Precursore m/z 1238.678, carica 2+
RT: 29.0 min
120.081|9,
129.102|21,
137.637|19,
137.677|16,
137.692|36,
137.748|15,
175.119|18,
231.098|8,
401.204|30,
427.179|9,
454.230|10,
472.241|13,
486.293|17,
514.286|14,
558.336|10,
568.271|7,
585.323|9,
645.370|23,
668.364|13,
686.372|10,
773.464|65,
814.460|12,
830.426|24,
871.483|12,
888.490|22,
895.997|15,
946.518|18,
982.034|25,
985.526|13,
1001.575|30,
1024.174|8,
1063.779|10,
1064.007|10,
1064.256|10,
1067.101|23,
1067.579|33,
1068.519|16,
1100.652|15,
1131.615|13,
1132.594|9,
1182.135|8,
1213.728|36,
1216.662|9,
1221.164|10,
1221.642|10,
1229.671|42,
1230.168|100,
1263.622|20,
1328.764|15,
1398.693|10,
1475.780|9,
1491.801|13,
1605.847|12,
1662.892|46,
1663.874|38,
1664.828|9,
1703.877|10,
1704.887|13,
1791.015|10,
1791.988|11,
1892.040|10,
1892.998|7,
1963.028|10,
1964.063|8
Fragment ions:
y1: 175.119
y5: 558.336
y6: 645.370
y7: 773.464
y8: 888.490
y9: 1001.575
y10: 1100.652
y11: 1213.728
y12: 1328.764
y13: 1491.801
y14: 1605.847
y15: 1662.892
y16 2+: 895.997
y17: 1892.040
y17 2+: 946.518
y18: 1963.028
y18 2+: 982.034
y20 2+: 1067.101
y21 2+: 1131.615
y22 2+: 1182.135
b4: 401.204
b5: 514.286
b6: 585.323
b7: 686.372
b8: 814.460
b9: 871.483
b10: 985.526
b12: 1263.622
b14: 1475.780
b16: 1703.877
b7-H2O: 668.364
a5: 486.293
precursor-H2O 2+: 1229.671
precursor-NH3 2+: 1230.168
int TE: 231.098
b16 M+1: 1704.887
Top candidate: ITEGIATKGNYDLVLDKSAQALR
Conf.: 99%
Competing matches: none in contention
Mods: none | Calculated monoisotopic mass: 2475.3333 Da | Protein match: Outer membrane chaperone Skp (OmpH) (Amuc_0405, B2UND1) | Location: 140-162 | Species: Akkermansia muciniphila | Measured neutral mass: 2475.341 Da

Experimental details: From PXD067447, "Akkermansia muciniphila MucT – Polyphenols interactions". The sample originates from Akkermansia muciniphila ATCC BAA-835. The sample: strain: MucT (ATCC BAA-835); material: cells; medium: basal medium; treatment: vehicle control; time: 12 h. Protease used: trypsin. Spectra were acquired by HCD fragmentation; the instrument was Orbitrap Exploris 480.